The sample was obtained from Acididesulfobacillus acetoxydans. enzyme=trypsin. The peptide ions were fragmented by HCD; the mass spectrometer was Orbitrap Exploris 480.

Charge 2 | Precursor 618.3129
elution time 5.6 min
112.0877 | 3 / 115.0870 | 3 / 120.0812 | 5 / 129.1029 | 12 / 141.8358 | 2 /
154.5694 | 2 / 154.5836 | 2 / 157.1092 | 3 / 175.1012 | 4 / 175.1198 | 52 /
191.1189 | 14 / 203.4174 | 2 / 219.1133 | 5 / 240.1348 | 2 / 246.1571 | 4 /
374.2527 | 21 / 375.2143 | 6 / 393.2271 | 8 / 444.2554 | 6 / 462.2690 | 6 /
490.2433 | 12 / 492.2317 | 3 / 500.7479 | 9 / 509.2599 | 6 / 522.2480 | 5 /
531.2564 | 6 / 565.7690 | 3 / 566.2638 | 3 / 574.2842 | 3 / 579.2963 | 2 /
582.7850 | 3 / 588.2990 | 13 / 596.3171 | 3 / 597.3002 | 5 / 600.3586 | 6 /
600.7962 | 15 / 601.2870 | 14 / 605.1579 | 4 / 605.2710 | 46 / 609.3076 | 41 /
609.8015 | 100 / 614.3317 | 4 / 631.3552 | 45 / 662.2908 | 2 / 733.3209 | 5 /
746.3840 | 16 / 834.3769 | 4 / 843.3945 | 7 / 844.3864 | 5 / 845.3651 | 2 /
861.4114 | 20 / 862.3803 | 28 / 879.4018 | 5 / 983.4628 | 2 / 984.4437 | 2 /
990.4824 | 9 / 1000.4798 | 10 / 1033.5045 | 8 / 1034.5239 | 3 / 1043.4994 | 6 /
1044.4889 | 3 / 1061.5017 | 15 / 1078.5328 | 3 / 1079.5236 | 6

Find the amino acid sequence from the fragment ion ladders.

The precursor ion (m/z 618.3129, charge 2+) has a neutral mass of 1234.611 Da.

The y series is read from the C-terminus and starts from water plus a proton (19.018):
y1 175.1198: +156.1020 = R
y2 246.1571: +71.0373 = A
y3 374.2527: +128.0956 = K
y 631.3552: +257.1025 = maybe A + W, or E + Q; order not shown
y 746.3840: +115.0288 = D
y 861.4114: +115.0274 = D
What is left from the last y ion to MH+: 374.21 = a gap of unknown composition

b-ion ladder, read starting at the N-terminus, from a single proton (1.007):
b2 219.1133: +218.1060 = maybe A + F; order not shown
b3 375.2143: +156.1010 = R
b4 490.2433: +115.0290 = D
b5 605.2710: +115.0277 = D
b6 662.2908: +57.0198 = G
b7 733.3209: +71.0301 = A
b8 862.3803: +129.0594 = E
b10 1061.5017: +199.1214 = maybe A + K; order not shown
Going from the last b ion to the whole peptide (MH+ minus water): 156.11 = R

Combined: <gap 218.1060>RDDGAEKAR. These steps give only the mass of each gap.

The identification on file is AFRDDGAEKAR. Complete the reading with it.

AF accounts for the 218.1060 gap (calc. 218.106).
Total: 1234.605 Da calculated, 1234.611 Da from the precursor.

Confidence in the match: 99%
Peak labels: 175.12 = y1; 246.16 = y2; 374.25 = y3; 631.36 = y6; 746.38 = y7; 861.41 = y8; 509.26 = y9²⁺; 219.11 = b2; 375.21 = b3; 490.24 = b4; 605.27 = b5; 662.29 = b6; 733.32 = b7; 862.38 = b8; 1061.50 = b10; 531.26 = b10²⁺; 157.11 = y1-H2O; 614.33 = y6-NH3; 843.39 = y8-H2O; 844.39 = y8-NH3; 1000.48 = y9-NH3; 500.75 = y9-NH3²⁺; 574.28 = y10-NH3²⁺; 1043.50 = b10-H2O; 1044.49 = b10-NH3; 522.25 = b10-H2O²⁺; 191.12 = a2; 834.38 = a8; 1033.50 = a10; 609.31 = precursor-H2O²⁺; 609.80 = precursor-NH3²⁺; 112.09 = Imm-R-NH3; 120.08 = Imm-F